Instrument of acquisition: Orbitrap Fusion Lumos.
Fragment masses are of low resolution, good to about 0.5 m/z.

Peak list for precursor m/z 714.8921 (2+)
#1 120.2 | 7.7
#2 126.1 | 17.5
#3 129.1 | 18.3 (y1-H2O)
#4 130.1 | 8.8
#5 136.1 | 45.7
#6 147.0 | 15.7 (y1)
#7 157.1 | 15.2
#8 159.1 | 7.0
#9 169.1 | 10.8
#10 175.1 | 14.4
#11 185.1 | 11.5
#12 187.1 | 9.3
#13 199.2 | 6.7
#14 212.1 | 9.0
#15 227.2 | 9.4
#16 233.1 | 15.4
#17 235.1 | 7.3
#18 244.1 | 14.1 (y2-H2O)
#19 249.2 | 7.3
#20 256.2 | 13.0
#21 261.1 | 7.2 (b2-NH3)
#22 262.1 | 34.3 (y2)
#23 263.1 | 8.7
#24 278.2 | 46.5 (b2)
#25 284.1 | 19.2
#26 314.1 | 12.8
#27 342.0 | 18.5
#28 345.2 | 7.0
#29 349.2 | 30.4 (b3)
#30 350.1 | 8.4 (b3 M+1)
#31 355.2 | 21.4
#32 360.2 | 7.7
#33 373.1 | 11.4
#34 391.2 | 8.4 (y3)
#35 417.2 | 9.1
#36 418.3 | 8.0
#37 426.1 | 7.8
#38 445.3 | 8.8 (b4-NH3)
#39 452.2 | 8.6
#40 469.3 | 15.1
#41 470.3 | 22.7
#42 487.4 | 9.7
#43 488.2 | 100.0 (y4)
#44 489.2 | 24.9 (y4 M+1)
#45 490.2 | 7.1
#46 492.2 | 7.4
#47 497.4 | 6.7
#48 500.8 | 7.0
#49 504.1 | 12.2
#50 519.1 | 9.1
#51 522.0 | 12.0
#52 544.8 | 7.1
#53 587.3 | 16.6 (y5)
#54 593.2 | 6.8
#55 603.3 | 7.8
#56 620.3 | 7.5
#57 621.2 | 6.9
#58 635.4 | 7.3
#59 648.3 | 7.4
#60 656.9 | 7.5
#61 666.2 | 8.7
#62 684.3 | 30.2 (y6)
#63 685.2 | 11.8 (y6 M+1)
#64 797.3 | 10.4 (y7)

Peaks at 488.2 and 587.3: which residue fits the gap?
The residue mass of valine (V) is 99.1, which matches the gap of 99.1.

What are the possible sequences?
  YNALK(+42.01)IPVPEDK - 0.99

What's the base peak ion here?
The peak at m/z 488.2 is assigned to y4, which represents the last 4 residues (PEDK), charge 1+.

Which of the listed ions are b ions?
b2 and b3.